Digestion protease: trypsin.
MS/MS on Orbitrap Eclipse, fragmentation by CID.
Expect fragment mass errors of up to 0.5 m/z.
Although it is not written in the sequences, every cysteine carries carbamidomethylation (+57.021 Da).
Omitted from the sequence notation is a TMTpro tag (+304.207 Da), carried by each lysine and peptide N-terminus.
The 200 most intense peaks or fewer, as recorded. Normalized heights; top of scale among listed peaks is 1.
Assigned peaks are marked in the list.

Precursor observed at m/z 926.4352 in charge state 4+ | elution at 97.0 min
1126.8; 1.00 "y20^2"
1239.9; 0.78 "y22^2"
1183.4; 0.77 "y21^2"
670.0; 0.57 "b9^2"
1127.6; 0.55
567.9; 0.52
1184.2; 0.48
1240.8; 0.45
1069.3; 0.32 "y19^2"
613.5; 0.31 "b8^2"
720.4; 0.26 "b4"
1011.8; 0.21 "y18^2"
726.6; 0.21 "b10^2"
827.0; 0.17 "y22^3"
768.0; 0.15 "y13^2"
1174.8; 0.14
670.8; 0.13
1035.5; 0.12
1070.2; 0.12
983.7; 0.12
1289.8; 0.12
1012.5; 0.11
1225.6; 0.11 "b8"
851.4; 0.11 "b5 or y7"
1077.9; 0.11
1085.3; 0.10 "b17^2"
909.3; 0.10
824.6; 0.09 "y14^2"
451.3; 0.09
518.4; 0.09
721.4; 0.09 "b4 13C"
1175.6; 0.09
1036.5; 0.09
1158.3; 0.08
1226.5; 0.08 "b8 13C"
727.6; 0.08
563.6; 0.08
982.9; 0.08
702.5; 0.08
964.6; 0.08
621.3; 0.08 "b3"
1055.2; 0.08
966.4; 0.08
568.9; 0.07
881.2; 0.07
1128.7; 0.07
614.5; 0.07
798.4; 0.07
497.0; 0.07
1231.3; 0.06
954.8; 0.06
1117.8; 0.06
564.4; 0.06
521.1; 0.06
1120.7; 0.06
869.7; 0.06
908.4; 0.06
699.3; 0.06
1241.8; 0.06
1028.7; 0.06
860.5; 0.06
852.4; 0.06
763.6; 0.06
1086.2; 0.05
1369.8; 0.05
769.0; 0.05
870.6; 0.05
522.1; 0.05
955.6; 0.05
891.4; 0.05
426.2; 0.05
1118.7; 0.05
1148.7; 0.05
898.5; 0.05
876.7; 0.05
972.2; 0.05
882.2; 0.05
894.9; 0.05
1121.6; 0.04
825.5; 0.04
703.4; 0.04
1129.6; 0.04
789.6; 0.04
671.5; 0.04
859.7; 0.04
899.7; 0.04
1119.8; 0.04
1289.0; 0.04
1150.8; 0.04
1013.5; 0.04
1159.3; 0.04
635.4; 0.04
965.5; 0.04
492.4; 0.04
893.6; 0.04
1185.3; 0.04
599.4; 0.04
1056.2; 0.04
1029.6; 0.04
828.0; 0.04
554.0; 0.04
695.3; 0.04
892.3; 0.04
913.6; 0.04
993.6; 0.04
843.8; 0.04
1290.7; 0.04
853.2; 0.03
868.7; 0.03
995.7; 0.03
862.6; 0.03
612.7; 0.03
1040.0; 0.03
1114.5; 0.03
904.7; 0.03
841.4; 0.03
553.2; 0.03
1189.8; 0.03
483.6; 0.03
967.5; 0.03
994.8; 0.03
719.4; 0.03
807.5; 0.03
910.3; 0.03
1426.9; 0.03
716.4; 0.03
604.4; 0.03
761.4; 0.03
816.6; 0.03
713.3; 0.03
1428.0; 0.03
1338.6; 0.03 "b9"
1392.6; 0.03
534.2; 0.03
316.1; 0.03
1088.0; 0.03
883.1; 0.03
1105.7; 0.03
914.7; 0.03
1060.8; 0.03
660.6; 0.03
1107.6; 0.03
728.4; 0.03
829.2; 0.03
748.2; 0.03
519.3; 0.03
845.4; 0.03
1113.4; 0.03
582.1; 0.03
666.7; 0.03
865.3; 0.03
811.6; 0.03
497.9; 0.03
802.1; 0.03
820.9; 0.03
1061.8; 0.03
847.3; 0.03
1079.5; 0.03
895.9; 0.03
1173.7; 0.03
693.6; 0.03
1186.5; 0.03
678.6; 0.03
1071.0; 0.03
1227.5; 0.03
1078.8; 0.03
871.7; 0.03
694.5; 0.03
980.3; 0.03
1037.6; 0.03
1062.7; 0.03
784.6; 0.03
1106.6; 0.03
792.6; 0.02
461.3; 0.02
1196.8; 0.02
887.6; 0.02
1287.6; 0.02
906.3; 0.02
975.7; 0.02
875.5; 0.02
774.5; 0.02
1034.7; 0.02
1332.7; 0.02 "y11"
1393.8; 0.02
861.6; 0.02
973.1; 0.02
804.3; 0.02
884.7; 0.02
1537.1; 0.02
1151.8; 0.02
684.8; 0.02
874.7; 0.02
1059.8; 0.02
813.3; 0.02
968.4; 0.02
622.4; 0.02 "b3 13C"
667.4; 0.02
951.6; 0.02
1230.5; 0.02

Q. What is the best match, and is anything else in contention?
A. NSDVMDCVILDDGGFLLMANHDDYTNQIGR
Confidence: very strong

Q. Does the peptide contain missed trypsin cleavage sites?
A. Missed sites: 0.

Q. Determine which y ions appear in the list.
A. y11, y13, y14, y18, y19, y20, y21 and y22.